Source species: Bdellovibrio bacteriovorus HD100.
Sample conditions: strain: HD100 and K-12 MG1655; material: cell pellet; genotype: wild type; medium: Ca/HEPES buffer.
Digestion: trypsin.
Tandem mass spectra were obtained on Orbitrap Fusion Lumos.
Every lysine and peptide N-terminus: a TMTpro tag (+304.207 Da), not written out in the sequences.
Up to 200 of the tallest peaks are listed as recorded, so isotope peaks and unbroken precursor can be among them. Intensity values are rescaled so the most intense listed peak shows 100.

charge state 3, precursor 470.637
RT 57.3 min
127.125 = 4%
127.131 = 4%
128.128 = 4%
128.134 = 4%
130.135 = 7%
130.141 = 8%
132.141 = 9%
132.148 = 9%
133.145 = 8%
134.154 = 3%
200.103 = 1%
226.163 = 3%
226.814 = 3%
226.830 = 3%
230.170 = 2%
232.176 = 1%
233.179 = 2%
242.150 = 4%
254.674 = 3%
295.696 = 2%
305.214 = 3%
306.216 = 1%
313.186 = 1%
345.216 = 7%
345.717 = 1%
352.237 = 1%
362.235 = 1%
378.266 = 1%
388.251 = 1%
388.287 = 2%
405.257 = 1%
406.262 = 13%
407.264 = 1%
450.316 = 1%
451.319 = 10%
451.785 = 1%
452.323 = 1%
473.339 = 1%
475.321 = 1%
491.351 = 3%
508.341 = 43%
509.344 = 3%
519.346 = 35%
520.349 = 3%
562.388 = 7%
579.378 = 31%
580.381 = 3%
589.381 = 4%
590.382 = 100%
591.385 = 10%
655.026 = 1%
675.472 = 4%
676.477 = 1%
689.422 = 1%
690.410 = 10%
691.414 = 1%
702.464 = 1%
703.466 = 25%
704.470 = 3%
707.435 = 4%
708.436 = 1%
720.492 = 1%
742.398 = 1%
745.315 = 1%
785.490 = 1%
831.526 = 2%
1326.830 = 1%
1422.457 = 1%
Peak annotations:
y(1) 451.32
y(1)²⁺ 226.16
y(2) 508.34
y(2)²⁺ 254.67
y(3) 579.38
y(4) 707.44
b(1) 406.26
b(2) 519.35
b(3) 590.38
b(4) 703.47
b(5) 831.53
y(4)-H2O 689.42
y(4)-NH3 690.41
a(1) 378.27
a(2) 491.35
a(3) 562.39
a(4) 675.47
int(QA) 200.10
int(LQ) 242.15
int(ALQ) 313.19
cleaved tag 305.21
reporter ion 127.13
reporter ion 127.13
reporter ion 128.13
reporter ion 128.13
reporter ion 130.14
reporter ion 130.14
reporter ion 132.14
reporter ion 132.15
reporter ion 133.15
reporter ion 134.15
cleaved tag+i 306.22
b(1)+i 407.26
y(1)+i 452.32
y(2)+i 509.34
b(2)+i 520.35
y(3)+i 580.38
b(3)+i 591.39
a(4)+i 676.48
y(4)-NH3+i 691.41
b(4)+i 704.47
y(4)+i 708.44
Call: TLALQAGK [99%]
PTMs: only the fixed ones
Theoretical neutral mass: 1408.8899 Da
Explained intensity: 91%
Bonds covered: 7 of 7
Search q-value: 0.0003
Protein's organism: Bdellovibrio bacteriovorus